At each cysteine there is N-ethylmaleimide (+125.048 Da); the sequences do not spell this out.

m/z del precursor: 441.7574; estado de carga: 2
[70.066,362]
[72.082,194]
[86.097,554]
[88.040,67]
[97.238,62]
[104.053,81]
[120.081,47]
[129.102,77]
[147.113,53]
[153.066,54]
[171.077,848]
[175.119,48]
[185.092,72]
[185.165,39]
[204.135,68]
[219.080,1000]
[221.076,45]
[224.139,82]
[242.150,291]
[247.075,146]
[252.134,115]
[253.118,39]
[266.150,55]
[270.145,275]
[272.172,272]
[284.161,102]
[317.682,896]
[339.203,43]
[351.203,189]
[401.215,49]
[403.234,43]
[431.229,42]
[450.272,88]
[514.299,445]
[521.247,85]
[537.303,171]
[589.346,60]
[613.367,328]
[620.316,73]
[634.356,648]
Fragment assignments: 70.07 (imm P) | 72.08 (imm V) | 86.10 (imm L/I) | 175.12 (y1) | 242.15 (a2) | 252.13 (b2-H2O) | 253.12 (b2-NH3) | 270.15 (b2) | 272.17 (y2) | 351.20 (b3-H2O) | 401.22 (y3) | 514.30 (y4) | 613.37 (y5)
Putative peptide: [+42.0106]-NLVLEPR
P(correct): 0.55
Lower-ranked matches: none in contention

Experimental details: Sampled organism(s): Drosophila melanogaster. Digested with trypsin. Note that the data were acquired on Q Exactive Plus with HCD fragmentation.